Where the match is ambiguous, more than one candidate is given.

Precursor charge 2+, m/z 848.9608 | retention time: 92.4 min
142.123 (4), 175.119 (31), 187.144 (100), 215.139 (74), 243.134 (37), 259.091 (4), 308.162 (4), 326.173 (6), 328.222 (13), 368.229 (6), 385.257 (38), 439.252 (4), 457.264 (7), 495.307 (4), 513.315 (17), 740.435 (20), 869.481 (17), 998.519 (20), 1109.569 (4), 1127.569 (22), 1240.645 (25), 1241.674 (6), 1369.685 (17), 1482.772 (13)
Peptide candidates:
- TILELEEENIQPLR	99%
Modifications: none
Elemental formula: C74H125N19O26
Calculated monoisotopic mass: 1695.9043 Da
Precursor error: +1.6 ppm
Matched intensity: 95%
Precursor neutral mass: 1695.907 Da
Order not shown by the fragments: T1-I2, N9-I10, P12-L13
Matched peaks: 187.144 -> a2 | 215.139 -> b2 | 385.257 -> y3 | 243.134 -> internal-LE | 175.119 -> y1 | 1240.645 -> y10 | 1127.569 -> y9 | 740.435 -> y6 | 998.519 -> y8 | 869.481 -> y7 | 1369.685 -> y11 | 513.315 -> y4 | 328.222 -> b3 | 1482.772 -> y12 | 457.264 -> b4 | 368.229 -> y3-NH3 | 439.252 -> b4-H2O | 259.091 -> internal-EE | 1109.569 -> y9-H2O

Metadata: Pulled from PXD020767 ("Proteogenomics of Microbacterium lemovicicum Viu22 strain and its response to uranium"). The sample was taken from Microbacterium sp. LEw-1055. Experimental condition: strain: Viu22. Proteins were subjected to digestion with trypsin. The mass spectrometer was Q Exactive HF.